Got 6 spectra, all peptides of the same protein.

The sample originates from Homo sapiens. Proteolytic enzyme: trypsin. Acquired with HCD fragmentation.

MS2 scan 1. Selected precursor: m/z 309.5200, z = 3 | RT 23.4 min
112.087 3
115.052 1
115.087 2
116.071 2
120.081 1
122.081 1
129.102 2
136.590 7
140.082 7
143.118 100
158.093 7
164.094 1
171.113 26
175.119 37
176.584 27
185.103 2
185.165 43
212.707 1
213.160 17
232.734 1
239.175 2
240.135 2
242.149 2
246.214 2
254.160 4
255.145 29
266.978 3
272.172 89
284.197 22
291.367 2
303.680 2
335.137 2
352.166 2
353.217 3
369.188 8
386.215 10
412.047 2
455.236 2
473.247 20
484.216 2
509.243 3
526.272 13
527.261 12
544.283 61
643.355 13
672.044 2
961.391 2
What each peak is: 175.119 = y1 +R; 272.172 = y2 +P; 136.590 = y2^2; 386.215 = y3 +N; 473.247 = y4 +S; 544.283 = y5 +A; 643.355 = y6 +V; 171.113 = b2 +GI; 284.197 = b3 +L; 158.093 = y1-NH3; 254.160 = y2-H2O; 255.145 = y2-NH3; 369.188 = y3-NH3; 455.236 = y4-H2O; 526.272 = y5-H2O; 527.261 = y5-NH3; 143.118 = a2; 185.165 = internal-LV-CO; 213.160 = internal-LV; 112.087 = immonium R-NH3
ID: GILVASNPR
ID confidence: 99%

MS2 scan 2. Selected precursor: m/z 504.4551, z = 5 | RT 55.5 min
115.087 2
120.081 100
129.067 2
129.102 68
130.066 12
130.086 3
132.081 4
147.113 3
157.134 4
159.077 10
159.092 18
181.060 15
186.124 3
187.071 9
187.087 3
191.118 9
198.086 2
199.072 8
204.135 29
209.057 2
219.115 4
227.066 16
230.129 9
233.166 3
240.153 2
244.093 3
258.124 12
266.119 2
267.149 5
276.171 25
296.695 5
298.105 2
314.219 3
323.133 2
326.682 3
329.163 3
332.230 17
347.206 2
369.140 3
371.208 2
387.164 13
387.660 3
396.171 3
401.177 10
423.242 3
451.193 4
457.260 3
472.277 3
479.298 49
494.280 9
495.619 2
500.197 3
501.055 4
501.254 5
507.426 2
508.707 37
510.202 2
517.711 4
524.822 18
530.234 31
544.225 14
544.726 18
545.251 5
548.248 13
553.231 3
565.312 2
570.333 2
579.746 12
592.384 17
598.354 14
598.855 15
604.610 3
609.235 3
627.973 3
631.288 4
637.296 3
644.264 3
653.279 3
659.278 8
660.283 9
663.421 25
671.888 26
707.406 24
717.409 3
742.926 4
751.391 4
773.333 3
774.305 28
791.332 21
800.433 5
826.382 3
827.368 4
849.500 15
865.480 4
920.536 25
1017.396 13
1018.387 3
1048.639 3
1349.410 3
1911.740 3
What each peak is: 147.113 = y1 +K; 204.135 = y2 +G; 332.230 = y3 +K; 479.298 = y4 +F; 240.153 = y4^2; 592.384 = y5 +I; 296.695 = y5^2; 663.421 = y6 +A; 849.500 = y7 +W; 920.536 = y8 +A; 1048.639 = y9 +K; 524.822 = y9^2; 598.354 = y10^2 +F; 671.888 = y11^2 +F; 707.406 = y12^2 +A; 742.926 = y13^2 +A; 495.619 = y13^3; 800.433 = y14^2 +D; 244.093 = b2 +QD; 791.332 = b6; 396.171 = b6^2; 517.711 = b8^2 +QD; 553.231 = b9^2 +A; 129.102 = y1-H2O; 130.086 = y1-NH3; 186.124 = y2-H2O; 314.219 = y3-H2O; 227.066 = b2-NH3; 530.234 = b4-NH3; 659.278 = b5-NH3; 774.305 = b6-NH3; 387.164 = b6-H2O^2; 387.660 = b6-NH3^2; 451.193 = b7-H2O^2; 1017.396 = b8-NH3; 508.707 = b8-H2O^2; 544.225 = b9-H2O^2; 579.746 = b10-H2O^2; 653.279 = b11-H2O^2; 826.382 = b14-H2O^2; 501.055 = p-NH3^5; 159.077 = internal-DA-CO; 187.071 = internal-DA; 191.118 = internal-AF-CO; 219.115 = internal-AF; 230.129 = internal-AW-CO; 258.124 = internal-AW; 276.171 = internal-FK; 329.163 = internal-AWA; 347.206 = internal-FKA; 371.208 = internal-WAI; 401.177 = internal-RED; 423.242 = internal-FFK; 457.260 = internal-KAWA; 494.280 = internal-AFFK; 548.248 = internal-DFRE; 120.081 = immonium F; 159.092 = immonium W; 501.254 = p-NH3^5 isotope; 544.726 = b9-H2O^2 isotope; 598.855 = y10^2 isotope
ID: QDFREDQDAAFFKAWAIFKGK
ID confidence: 99%

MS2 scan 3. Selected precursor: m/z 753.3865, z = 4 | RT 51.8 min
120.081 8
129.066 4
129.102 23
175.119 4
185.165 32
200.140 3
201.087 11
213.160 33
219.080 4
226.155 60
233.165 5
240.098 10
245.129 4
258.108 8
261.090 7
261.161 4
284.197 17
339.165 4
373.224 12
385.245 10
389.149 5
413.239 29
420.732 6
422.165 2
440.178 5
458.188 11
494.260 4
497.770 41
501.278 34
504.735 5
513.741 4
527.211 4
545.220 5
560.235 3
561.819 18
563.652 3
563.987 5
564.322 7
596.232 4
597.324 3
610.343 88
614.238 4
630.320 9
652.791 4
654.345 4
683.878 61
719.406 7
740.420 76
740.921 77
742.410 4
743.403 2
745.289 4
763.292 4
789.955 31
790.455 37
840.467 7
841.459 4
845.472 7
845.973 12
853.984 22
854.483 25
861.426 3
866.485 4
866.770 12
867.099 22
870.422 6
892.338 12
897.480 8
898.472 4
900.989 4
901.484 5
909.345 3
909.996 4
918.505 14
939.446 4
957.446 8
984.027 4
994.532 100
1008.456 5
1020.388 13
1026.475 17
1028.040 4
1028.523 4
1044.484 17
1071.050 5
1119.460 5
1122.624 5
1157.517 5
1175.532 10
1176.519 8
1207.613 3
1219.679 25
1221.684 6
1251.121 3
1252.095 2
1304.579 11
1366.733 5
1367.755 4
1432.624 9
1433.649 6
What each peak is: 175.119 = y1 +R; 501.278 = y4 +PTQ; 630.320 = y5 +E; 743.403 = y6 +L; 420.732 = y7^2 +P; 897.480 = y8 +G; 994.532 = y9 +P; 497.770 = y9^2; 1122.624 = y10 +K; 561.819 = y10^2; 1219.679 = y11 +P; 610.343 = y11^2; 683.878 = y12^2 +F; 740.420 = y13^2 +L; 789.955 = y14^2 +V; 853.984 = y15^2 +Q; 918.505 = y16^2 +E; 984.027 = y17^2 +M; 1071.050 = y19^2 +SS; 1207.613 = y22^2 +GSE; 1251.121 = y23^2 +S; 866.770 = y24^3 +P; 213.160 = b2 +LV; 284.197 = b3 +A; 413.239 = b4 +E; 597.324 = b6 +PS; 654.345 = b7 +G; 870.422 = b9 +SE; 957.446 = b10 +S; 1044.484 = b11 +S; 1175.532 = b12 +M; 1304.579 = b13 +E; 1432.624 = b14 +Q; 845.472 = y15-NH3^2; 909.996 = y16-NH3^2; 939.446 = b10-H2O; 1026.475 = b11-H2O; 1157.517 = b12-H2O; 185.165 = a2; 385.245 = a4; 201.087 = internal-AE; 219.080 = internal-SM; 226.155 = internal-PK; 233.165 = internal-LF-CO; 240.098 = internal-EQ-H2O; 245.129 = internal-FP; 258.108 = internal-EQ; 261.090 = internal-ME; 261.161 = internal-LF; 373.224 = internal-FPK; 389.149 = internal-MEQ; 458.188 = internal-PSGSE; 494.260 = internal-PGPLE; 545.220 = internal-PSGSES; 120.081 = immonium F; 740.921 = y13^2 isotope; 790.455 = y14^2 isotope; 845.973 = y15-NH3^2 isotope; 854.483 = y15^2 isotope; 867.099 = y24^3 isotope
ID: LVAEPSGSESSMEQVLFPKPGPLEPTQR
ID confidence: 99%

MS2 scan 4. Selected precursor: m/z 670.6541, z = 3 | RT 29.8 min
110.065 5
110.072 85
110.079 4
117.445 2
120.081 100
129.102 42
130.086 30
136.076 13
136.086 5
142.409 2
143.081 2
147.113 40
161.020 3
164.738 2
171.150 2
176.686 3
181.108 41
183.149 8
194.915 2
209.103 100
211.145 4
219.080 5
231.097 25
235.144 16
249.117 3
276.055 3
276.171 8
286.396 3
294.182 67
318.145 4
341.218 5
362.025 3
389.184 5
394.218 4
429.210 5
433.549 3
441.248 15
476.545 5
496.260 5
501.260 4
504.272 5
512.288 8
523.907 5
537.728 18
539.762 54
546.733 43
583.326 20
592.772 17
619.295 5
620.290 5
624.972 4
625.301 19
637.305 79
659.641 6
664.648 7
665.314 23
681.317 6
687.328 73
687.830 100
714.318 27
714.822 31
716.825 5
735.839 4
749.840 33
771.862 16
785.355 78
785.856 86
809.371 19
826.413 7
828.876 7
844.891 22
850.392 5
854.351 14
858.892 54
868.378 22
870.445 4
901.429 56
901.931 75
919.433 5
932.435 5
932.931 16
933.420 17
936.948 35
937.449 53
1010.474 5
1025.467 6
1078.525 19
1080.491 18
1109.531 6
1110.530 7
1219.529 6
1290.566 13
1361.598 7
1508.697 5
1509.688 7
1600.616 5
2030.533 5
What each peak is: 147.113 = y1 +K; 294.182 = y2 +F; 441.248 = y3 +F; 512.288 = y4 +A; 583.326 = y5 +A; 826.413 = y7 +QD; 687.328 = y11^2; 901.429 = y15^2; 936.948 = y16^2 +A; 624.972 = y16^3; 209.103 = b2 +HA; 394.218 = b4 +GK; 637.305 = b6 +QD; 592.772 = b10^2; 714.318 = b12^2 +QD; 749.840 = b13^2 +A; 785.355 = b14^2 +A; 858.892 = b15^2 +F; 129.102 = y1-H2O; 130.086 = y1-NH3; 276.171 = y2-H2O; 681.317 = y6-NH3; 735.839 = y12-H2O^2; 504.272 = b5-H2O; 619.295 = b6-H2O; 181.108 = a2; 664.648 = p-H2O^3; 143.081 = internal-AA; 429.210 = internal-GKQD; 110.072 = immonium H; 120.081 = immonium F; 687.830 = y11^2 isotope; 714.822 = b12^2 isotope; 785.856 = b14^2 isotope; 901.931 = y15^2 isotope; 937.449 = y16^2 isotope
ID: HAGKQDFREDQDAAFFK
ID confidence: 99%

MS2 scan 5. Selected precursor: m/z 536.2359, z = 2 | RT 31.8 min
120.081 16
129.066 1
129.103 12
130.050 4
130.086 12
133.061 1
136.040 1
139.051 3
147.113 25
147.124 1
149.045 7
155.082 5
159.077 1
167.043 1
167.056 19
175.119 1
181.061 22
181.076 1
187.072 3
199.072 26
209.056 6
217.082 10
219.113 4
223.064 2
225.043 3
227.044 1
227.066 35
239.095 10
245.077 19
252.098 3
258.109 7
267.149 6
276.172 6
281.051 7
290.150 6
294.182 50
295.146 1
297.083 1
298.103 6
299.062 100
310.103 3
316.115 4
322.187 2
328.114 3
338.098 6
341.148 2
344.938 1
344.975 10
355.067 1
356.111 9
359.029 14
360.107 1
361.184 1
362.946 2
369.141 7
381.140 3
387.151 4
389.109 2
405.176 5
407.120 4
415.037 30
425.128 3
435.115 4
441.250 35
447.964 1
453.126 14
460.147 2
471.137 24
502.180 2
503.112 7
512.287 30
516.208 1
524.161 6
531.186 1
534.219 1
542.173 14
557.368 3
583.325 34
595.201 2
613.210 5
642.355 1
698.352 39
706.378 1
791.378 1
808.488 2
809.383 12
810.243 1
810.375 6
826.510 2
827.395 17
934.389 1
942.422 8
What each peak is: 147.113 = y1 +K; 294.182 = y2 +F; 441.250 = y3 +F; 512.287 = y4 +A; 583.325 = y5 +A; 698.352 = y6 +D; 827.395 = y7 +Q[Deamidated]; 942.422 = y8 +D; 245.077 = b2 +ED; 129.103 = y1-H2O; 130.086 = y1-NH3; 276.172 = y2-H2O; 809.383 = y7-H2O; 810.375 = y7-NH3; 227.066 = b2-H2O; 356.111 = b3-H2O; 471.137 = b4-H2O; 542.173 = b5-H2O; 613.210 = b6-H2O; 217.082 = a2; 159.077 = internal-DA-CO; 187.072 = internal-DA; 219.113 = internal-AF; 258.109 = internal-DAA; 267.149 = internal-FF-CO; 290.150 = internal-AAF; 295.146 = internal-FF; 316.115 = internal-Q[Deamidated]DA; 360.107 = internal-DQ[Deamidated]D; 387.151 = internal-Q[Deamidated]DAA; 405.176 = internal-DAAF; 120.081 = immonium F
ID: EDQ[Deamidated]DAAFFK
ID confidence: 99%

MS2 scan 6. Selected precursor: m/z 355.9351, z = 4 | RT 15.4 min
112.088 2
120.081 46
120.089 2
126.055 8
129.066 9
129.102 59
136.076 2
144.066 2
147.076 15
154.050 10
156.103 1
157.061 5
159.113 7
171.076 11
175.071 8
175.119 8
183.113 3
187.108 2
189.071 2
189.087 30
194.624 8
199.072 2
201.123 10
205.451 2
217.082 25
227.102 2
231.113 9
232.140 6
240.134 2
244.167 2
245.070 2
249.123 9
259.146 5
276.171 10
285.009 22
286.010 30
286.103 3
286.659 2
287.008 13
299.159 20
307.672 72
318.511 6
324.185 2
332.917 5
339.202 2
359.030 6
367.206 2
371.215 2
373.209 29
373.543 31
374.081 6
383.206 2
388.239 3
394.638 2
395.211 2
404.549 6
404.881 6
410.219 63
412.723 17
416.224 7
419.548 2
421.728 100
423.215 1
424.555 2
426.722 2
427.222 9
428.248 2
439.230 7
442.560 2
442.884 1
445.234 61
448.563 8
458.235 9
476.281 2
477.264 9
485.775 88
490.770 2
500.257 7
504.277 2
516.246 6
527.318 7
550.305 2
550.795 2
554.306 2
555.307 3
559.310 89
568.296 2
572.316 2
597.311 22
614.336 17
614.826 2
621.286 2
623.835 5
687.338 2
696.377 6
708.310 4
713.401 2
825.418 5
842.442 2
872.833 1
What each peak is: 175.119 = y1 +R; 232.140 = y2 +G; 388.239 = y3 +R; 194.624 = y3^2; 259.146 = y4^2 +E; 614.336 = y5 +P; 307.672 = y5^2; 205.451 = y5^3; 713.401 = y6 +V; 842.442 = y7 +E; 421.728 = y7^2; 485.775 = y8^2 +K; 324.185 = y8^3; 559.310 = y9^2 +F; 373.209 = y9^3; 623.835 = y10^2 +E; 416.224 = y10^3; 445.234 = y11^3 +S; 175.071 = b2 +SS; 371.215 = y3-NH3; 500.257 = y4-NH3; 597.311 = y5-NH3; 299.159 = y5-NH3^2; 696.377 = y6-NH3; 825.418 = y7-NH3; 412.723 = y7-H2O^2; 477.264 = y8-NH3^2; 550.305 = y9-H2O^2; 550.795 = y9-NH3^2; 614.826 = y10-H2O^2; 157.061 = b2-H2O; 286.103 = b3-H2O; 147.076 = a2; 189.087 = internal-SE-CO; 199.072 = internal-SE-H2O; 217.082 = internal-SE; 227.102 = internal-PE; 276.171 = internal-FK; 383.206 = internal-PER; 112.088 = immonium R-NH3; 120.081 = immonium F; 373.543 = y9^3 isotope
ID: SSEFKEVPERGR
ID confidence: 99%

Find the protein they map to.
Interferon regulatory factor 9 (IRF9, Q00978).

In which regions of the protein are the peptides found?
HAGKQDFREDQDAAFFK (44-60), QDFREDQDAAFFKAWAIFKGK (48-68), EDQDAAFFK (52-60), SSEFKEVPERGR (91-102), LVAEPSGSESSMEQVLFPKPGPLEPTQR (243-270), GILVASNPR (278-286).

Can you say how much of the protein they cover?
Of 393 residues, they cover 74 (19%).